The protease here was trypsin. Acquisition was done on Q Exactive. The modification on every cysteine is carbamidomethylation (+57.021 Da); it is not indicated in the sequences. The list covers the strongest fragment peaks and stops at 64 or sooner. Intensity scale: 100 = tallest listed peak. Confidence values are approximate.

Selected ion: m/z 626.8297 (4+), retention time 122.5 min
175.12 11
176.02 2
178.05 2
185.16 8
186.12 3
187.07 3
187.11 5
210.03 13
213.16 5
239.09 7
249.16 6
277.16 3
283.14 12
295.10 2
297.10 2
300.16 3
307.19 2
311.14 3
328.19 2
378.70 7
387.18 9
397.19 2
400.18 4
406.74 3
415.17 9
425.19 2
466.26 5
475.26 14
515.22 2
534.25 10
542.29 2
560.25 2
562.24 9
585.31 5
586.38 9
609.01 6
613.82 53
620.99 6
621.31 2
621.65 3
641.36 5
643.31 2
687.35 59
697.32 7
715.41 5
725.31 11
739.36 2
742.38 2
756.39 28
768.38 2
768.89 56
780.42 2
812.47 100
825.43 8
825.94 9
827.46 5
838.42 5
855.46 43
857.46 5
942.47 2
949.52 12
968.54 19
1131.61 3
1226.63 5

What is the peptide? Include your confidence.
#1 IKADNVDVIYFGGYHPEGGLLAR | 99%

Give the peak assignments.
y1 (175.12), y7 (715.41), y8 (812.47), y8++ (406.74), y9 (949.52), y9++ (475.26), y11++ (585.31), y12 (1226.63), y12++ (613.82), y13++ (687.35), y14++ (768.89), y15++ (825.43), b5 (542.29), b6 (641.36), b7 (756.39), b7++ (378.70), b8 (855.46), b9 (968.54), b10 (1131.61), y9-H2O++ (466.26), b7-NH3 (739.36), int VI-CO (185.16), int AD (187.07), int VI (213.16), int IY-CO (249.16), int IY (277.16), int YF-CO (283.14), int YF (311.14), int DVI (328.19), int ADNV (400.18), int GGYH (415.17), int YFGG (425.19), y15++ M+1 (825.94)